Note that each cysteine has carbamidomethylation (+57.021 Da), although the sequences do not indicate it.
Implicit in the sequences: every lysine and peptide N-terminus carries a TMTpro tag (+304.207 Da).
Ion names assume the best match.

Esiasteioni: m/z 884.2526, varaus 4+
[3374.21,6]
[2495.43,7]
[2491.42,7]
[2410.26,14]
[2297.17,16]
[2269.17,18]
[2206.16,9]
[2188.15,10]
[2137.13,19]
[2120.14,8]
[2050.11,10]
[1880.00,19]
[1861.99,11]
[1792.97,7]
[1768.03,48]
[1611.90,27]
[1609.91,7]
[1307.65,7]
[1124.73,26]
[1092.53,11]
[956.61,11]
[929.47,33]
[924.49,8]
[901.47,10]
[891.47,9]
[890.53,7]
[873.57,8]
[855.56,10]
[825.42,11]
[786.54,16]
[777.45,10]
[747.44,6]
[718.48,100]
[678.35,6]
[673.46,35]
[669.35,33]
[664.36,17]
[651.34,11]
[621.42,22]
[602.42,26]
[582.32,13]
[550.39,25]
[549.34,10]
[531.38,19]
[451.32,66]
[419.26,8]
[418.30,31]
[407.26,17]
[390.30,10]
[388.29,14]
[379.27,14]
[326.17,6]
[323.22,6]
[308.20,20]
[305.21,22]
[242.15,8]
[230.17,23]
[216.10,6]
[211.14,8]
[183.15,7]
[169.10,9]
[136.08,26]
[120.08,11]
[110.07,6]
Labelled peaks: 451.32 y1 +K, 550.39 y2 +V, 621.42 y3 +A, 718.48 y4 +P, 1124.73 y8, 418.30 b1 +L, 531.38 b2 +I, 602.42 b3 +A, 673.46 b4 +A, 786.54 b5 +L, 873.57 b6 +S, 1792.97 b14, 1880.00 b15 +S, 2050.11 b17 +VA, 2137.13 b18 +S, 2297.17 b19 +C, 2410.26 b20 +L, 855.56 b6-H2O, 956.61 b7-H2O, 1861.99 b15-H2O, 390.30 a1, 2269.17 a19, 169.10 int(PA), 183.15 int(LP-CO), 211.14 int(LP), 216.10 int(SQ), 308.20 int(LPP), 407.26 int(PPLV), 305.21 whole tag
Call: LIAALSTPSQQVQESVASCLPPLVPAVK + a sodium ion in place of a proton (+21.982 Da) (site open) [90%]
Source protein: Stalled ribosome sensor GCN1 (Gcn1, E9PVA8)
Protein positions: 1344-1371
Organism: Mus musculus

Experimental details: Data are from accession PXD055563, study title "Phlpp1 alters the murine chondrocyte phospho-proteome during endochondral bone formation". The origin of the sample is Mus musculus. The study asks whether the phosphatases Phlpp1 and Phlpp2 regulate endochondral ossification and how their loss changes chondrocyte signaling. Chondrocytes from wild type, Phlpp1-/-, Phlpp2-/- and Phlpp1/2 double knockout mice were profiled by TMTpro-multiplexed total and phospho-proteomics, alongside transcriptomics. Sample details: material: chondrocytes; extract: total protein (unenriched); fraction: 11. Enzyme: trypsin. Run on Orbitrap Fusion Lumos.